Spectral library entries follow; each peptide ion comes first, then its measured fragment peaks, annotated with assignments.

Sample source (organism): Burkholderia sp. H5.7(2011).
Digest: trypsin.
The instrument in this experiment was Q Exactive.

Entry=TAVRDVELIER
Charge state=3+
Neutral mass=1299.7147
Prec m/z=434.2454
mz	Relative intensity	annotation
564.821	1000	y9++
145.097	692	a2
600.337	657	y10++
175.118	598	y1
417.244	559	y3
530.328	507	y4
771.396	415	b7
129.102	333
304.161	314	y2
173.092	198	b2
303.677	193
555.816	188	y9-H2O++
307.684	188
185.165	174
136.075	172
659.372	172	y5
102.055	169	imm. E
120.081	97
642.356	97	b6
543.307	96
101.071	90
591.325	85
599.318	82
130.065	80
197.128	74
169.133	72
112.087	62	imm. R-NH3
143.118	61
287.134	60	y2-NH3
515.283	58	y8++
177.101	58
215.137	57
614.351	56
1078.103	56
728.447	56
199.180	56
743.403	54	a7
158.093	52	y1-NH3
202.444	51
130.086	47
ID confidence: 99%

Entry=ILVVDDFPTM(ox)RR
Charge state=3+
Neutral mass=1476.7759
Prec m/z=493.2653
mz	Relative intensity	annotation
594.308	1000	y10-CH4SO++
199.180	786	a2
412.215	756	y6++
626.311	625	y10++
380.214	620	y6-CH4SO++
227.175	433	b2
650.849	387	y11-CH4SO++
208.003	383
576.775	369	y9++
129.102	365
544.776	330	y9-CH4SO++
437.728	258	y7-CH4SO++
682.846	224	y11++
171.148	211
136.075	203
651.359	199
175.118	127	y1
120.081	113	imm. F
110.071	100
303.660	97
469.726	77	y7++
147.112	74
595.336	74
527.245	73	y8++
972.455	71
ID confidence: 99%

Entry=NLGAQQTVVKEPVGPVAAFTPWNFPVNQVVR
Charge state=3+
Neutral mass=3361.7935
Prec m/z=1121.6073
mz	Relative intensity	annotation
1355.727	1000	y11
811.479	595	y7
1456.778	243	y12
1072.593	234	y9
958.547	215	y8
1168.639	156	b11
678.370	155	y11++
1286.679	154
1285.681	141
1373.720	138
1603.837	125	y13
729.392	119	y12++ iso1
398.183	119	internal PWN
1365.758	102	b13 iso1
1258.667	101	y10
1458.760	101
1572.791	97
1372.704	96
1364.756	95	b13
285.156	92	b3
911.486	91	b9
905.503	90
813.459	88
284.139	85	internal PW
356.195	82	b4
795.410	79	b8-NH3
894.469	78	b9-NH3
486.253	76
728.885	75	y12++
1674.849	72	y14
1338.691	71	y11-NH3
1573.773	70
1098.602	70
845.466	70
1097.596	69
1571.778	68
612.308	65	b6
794.421	65	b8-H2O
1643.820	64
615.350	63	y5
396.223	63
777.393	62
849.481	61
1501.752	60
1116.586	58
545.247	37	internal PWNF
257.125	36	internal QQ
670.372	35
1284.664	35
521.308	34	internal PVGPVA
484.252	32	b5
254.150	32	internal PVG
557.295	31
1371.703	31
1004.553	29	b20++
796.424	29
1227.146	29
256.144	29	internal PW-CO
778.431	29
1746.883	29
1642.812	28
585.302	28
1374.699	28
511.288	28	b10-H2O++
ID confidence: 99%